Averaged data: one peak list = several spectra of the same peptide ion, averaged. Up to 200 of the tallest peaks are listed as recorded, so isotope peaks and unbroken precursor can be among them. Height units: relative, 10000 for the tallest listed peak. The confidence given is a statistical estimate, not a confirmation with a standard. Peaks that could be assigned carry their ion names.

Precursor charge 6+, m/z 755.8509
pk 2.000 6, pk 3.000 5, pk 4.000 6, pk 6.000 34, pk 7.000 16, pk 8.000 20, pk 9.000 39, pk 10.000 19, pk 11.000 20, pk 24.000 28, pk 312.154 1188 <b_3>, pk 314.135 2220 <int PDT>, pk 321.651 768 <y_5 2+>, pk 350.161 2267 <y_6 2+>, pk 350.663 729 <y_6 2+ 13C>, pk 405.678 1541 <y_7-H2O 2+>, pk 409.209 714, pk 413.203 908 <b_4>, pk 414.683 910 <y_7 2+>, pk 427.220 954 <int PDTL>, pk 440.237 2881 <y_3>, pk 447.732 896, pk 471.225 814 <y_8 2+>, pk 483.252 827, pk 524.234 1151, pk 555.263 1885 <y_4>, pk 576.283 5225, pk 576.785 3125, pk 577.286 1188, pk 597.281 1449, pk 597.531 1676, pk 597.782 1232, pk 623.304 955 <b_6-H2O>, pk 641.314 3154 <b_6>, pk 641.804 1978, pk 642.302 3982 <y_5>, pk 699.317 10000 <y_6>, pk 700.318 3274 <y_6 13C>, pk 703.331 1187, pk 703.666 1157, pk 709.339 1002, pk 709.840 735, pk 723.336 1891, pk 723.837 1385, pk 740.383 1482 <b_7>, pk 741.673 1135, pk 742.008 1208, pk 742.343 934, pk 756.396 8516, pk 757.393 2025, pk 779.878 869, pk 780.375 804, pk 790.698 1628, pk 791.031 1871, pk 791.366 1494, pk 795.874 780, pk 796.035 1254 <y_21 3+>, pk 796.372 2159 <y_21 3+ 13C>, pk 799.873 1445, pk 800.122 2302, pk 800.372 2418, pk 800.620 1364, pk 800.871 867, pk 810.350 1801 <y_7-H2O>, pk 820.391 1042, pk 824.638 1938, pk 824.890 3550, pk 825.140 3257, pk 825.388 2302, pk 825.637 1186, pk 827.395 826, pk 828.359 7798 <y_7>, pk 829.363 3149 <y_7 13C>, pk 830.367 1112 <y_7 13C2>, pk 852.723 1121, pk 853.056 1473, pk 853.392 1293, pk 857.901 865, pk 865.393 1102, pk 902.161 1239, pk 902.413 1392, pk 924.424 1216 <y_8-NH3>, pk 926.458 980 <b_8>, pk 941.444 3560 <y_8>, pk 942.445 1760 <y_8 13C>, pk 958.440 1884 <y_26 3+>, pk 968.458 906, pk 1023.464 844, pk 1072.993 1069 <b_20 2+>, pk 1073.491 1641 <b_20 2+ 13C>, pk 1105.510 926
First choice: VPDTLDVWFDSGSTHSSVVDVRPEFAGHAADMYLEGSDQHR
Confidence: probable
PTMs: none; Molecular formula: C197H289N55O67S; Cleavages seen: 13 of 40; Species: Escherichia coli

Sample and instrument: The sample was prepared from Escherichia coli. MS2 fragmentation method: HCD.